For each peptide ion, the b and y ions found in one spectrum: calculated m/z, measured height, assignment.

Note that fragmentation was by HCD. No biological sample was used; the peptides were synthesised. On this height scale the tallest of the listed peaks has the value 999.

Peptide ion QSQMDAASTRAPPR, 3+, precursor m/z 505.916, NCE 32
175.1190 80 y1
216.0979 70 b2
272.1717 10 y2
349.2088 20 y6++
369.2245 70 y3
392.7249 130 y7++
428.2434 180 y8++
440.2616 60 y4
463.7620 829 y9++
521.2755 999 y10++
586.7957 769 y11++
650.8250 400 y12++
671.3145 10 b13++
694.3410 260 y13++

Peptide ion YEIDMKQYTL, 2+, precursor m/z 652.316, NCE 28
132.1019 100 y1
233.1496 230 y2
293.1132 999 b2
396.2129 10 y3
406.1973 40 b3
506.2626 50 y8++
521.2242 50 b4
524.2715 40 y4
586.7682 40 b9++
652.3665 170 y5
780.3597 50 b6
783.4069 140 y6
898.4339 310 y7
908.4182 130 b7
1011.5179 370 y8
1071.4816 110 b8
1140.5605 60 y9
1172.5293 40 b9

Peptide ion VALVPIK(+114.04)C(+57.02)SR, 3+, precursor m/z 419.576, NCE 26
171.1128 130 b2
262.1510 10 y2
284.1969 110 b3
332.6634 20 y4++
383.2653 40 b4
389.2054 10 y5++
422.1816 80 y3
437.7318 999 y6++
480.3181 20 b5
487.2660 120 y7++
543.8080 10 y8++
579.3266 20 y9++
664.3195 90 y4
777.4036 20 y5
874.4564 190 y6

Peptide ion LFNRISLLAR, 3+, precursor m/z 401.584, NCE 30
175.1190 100 y1
246.1561 40 y2
266.1555 20 b4++
359.2401 70 y3
414.7743 20 y7++
471.7958 549 y8++
531.3038 30 b4
545.3300 999 y9++
559.3562 100 y5
672.4403 50 y6
731.4199 30 b6
844.5040 30 b7

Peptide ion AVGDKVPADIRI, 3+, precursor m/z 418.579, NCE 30
132.1019 20 y1
171.1128 130 b2
228.1343 20 b3
288.2030 60 y2
342.7056 90 y6++
401.2871 400 y3
456.2873 10 y8++
513.8007 20 y9++
516.3140 70 y4
542.3115 90 y10++
570.3246 50 b6
587.3511 80 y5
591.8457 10 y11++
667.3774 20 b7
684.4039 999 y6
783.4723 100 y7

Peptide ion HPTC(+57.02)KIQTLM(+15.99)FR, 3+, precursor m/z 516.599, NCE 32
175.1190 200 y1
235.1190 999 b2
322.1874 120 y2
336.1666 40 b3
369.1918 120 b6++
433.2211 40 b7++
469.2228 240 y3
496.1973 160 b4
526.7997 160 y8++
582.3068 480 y4
606.8150 240 y9++
624.2922 120 b5
657.3389 400 y10++
683.3545 679 y5
705.8652 959 y11++
811.4131 719 y6
924.4971 400 y7
1052.5922 120 y8

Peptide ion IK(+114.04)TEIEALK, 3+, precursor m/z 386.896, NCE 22
147.1128 370 y1
178.6183 20 b2++
229.1421 20 b3++
230.6419 10 y4++
260.1969 140 y2
287.1840 100 y5++
293.6634 70 b4++
331.2340 420 y3
402.2291 110 y7++
457.2769 50 b3
460.2766 999 y4
523.2980 200 y8++
573.3607 470 y5
586.3195 719 b4
699.4036 150 b5
702.4033 90 y6
803.4509 120 y7